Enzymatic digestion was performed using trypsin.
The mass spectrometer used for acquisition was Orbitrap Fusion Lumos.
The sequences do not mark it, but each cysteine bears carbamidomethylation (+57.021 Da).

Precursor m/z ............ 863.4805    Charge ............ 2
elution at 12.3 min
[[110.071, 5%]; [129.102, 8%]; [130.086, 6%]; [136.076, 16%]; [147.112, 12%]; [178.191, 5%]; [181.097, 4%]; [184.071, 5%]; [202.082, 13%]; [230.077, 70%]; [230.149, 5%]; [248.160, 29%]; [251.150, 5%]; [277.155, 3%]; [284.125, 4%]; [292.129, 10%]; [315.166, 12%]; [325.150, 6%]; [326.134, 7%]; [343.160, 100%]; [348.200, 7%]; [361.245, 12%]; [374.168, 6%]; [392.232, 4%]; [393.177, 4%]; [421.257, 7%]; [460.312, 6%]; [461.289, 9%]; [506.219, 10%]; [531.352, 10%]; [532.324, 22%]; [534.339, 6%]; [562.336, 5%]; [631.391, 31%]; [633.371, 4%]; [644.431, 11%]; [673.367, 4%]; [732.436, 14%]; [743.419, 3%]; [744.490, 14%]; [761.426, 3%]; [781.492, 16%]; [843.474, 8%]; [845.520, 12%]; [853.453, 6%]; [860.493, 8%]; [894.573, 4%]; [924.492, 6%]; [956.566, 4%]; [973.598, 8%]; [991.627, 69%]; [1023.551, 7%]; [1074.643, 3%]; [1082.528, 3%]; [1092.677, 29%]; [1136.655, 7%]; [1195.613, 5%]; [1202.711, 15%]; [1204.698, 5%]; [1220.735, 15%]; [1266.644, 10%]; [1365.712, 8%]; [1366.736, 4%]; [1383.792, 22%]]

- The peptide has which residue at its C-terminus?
  Lysine, K.

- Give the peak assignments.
  147.11 → y1 +K
248.16 → y2 +T
361.25 → y3 +I
460.31 → y4 +V
531.35 → y5 +A
644.43 → y6 +L
781.49 → y7 +H
894.57 → y8 +L
991.63 → y9 +P
1092.68 → y10 +T
1220.74 → y11 +Q
1383.79 → y12 +Y
230.08 → b2 +ND
343.16 → b3 +L
506.22 → b4 +Y
1082.53 → b9
1195.61 → b10 +L
1266.64 → b11 +A
1365.71 → b12 +V
129.10 → y1-H2O
130.09 → y1-NH3
230.15 → y2-H2O
325.15 → b3-H2O
326.13 → b3-NH3
202.08 → a2
315.17 → a3
251.15 → internal LH
277.16 → internal LY
292.13 → internal YQ
348.20 → internal PLH
393.18 → internal YQT
421.26 → internal HLAV
461.29 → internal PLHL
532.32 → internal PLHLA
631.39 → internal PLHLAV
110.07 → imm H
136.08 → imm Y

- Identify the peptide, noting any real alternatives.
  NDLYQTPLHLAVITK
Confidence: 99%
Other possibilities: none found